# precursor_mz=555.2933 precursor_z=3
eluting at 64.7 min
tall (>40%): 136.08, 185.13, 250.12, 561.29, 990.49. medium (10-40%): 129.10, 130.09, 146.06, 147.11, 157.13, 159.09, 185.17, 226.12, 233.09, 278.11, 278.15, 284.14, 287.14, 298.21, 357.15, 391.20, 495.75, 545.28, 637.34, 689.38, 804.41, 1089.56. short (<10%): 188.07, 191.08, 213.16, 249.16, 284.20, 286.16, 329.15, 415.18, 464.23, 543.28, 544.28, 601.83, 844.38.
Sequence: NYLAIVWDKPWMK (very strong)
Modifications: none | Chemical formula: C81H118N18O18S | Theoretical neutral mass: 1662.8592 Da | Mass error: -0.7 ppm | Bond coverage: 11 of 12 | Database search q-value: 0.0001 | Observed mass: 1662.858 Da
Fragment matches: y1-H2O at 129.10, y1-NH3 at 130.09, imm Y at 136.08, y1 at 147.11, int(LA-CO) at 157.13, imm W at 159.09, int(LA) at 185.13, int(IV-CO) at 185.17, int(IV) at 213.16, a2 at 250.12, b2 at 278.11, y2 at 278.15, int(PW) at 284.14, int(AIV) at 284.20, int(VW) at 286.16, int(LAI) at 298.21, b3 at 391.20, int(PWM) at 415.18, y3 at 464.23, y7++ at 495.75, y4-H2O at 543.28, y8++ at 545.28, y4 at 561.29, y9++ at 601.83, y10++ at 637.34, y5 at 689.38, y6 at 804.41, y7 at 990.49, y8 at 1089.56

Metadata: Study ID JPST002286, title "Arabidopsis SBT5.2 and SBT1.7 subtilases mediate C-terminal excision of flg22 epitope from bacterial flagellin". Recorded for this sample: organism: Arabidopsis thaliana; strain: Columbia; material: submerged culture medium; genotype: wild type; medium: B5 liquid medium with 1% sucrose; extract: Lys-C/trypsin digest. Peptides were produced with trypsin as the protease. Fragment spectra were generated by HCD and measured on Q Exactive.